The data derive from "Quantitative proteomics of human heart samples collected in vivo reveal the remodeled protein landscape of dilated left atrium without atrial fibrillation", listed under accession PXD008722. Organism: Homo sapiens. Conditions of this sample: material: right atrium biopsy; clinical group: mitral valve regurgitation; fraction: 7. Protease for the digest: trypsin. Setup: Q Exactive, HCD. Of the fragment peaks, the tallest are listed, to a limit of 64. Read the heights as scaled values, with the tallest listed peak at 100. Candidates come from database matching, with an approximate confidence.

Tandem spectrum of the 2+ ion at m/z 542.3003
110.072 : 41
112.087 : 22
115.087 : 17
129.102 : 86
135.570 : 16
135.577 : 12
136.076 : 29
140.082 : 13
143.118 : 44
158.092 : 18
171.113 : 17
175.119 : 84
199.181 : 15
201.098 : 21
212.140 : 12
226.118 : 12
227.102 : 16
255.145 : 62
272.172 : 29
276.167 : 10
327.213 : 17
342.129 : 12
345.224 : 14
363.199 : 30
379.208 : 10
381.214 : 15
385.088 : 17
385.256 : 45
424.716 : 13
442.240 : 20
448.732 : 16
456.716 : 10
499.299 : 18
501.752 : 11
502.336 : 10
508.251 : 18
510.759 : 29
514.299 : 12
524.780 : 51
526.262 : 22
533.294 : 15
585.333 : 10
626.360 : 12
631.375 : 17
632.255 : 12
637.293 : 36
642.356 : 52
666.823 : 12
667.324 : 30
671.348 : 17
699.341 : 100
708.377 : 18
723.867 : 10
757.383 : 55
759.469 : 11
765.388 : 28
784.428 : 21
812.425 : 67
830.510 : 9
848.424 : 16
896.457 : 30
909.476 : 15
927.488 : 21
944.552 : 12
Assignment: GLRDGAELPR (confident)
Mods: none
Theoretical neutral mass: 1082.5833 Da
Mass error: +2.6 ppm
Bonds covered: 8 of 9
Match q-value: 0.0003
Protein match: NF-kappa-B inhibitor-interacting Ras-like protein 2 (NKIRAS2, Q9NYR9)
Position in protein: 64-73
Organism: Homo sapiens
Stretches of unproven order: G1-L2
Marked peaks:
112.087: imm. R-NH3
143.118: a_2
158.092: y_1-NH3
171.113: b_2
175.119: y_1
255.145: y_2-NH3
272.172: y_2
327.213: b_3
385.256: y_3
442.240: b_4
448.732: y_8-NH3^2
514.299: y_4
533.294: precursor-H2O^2
585.333: y_5
642.356: y_6
671.348: a_7
699.341: b_7
757.383: y_7
784.428: a_8
812.425: b_8
896.457: y_8-NH3
909.476: b_9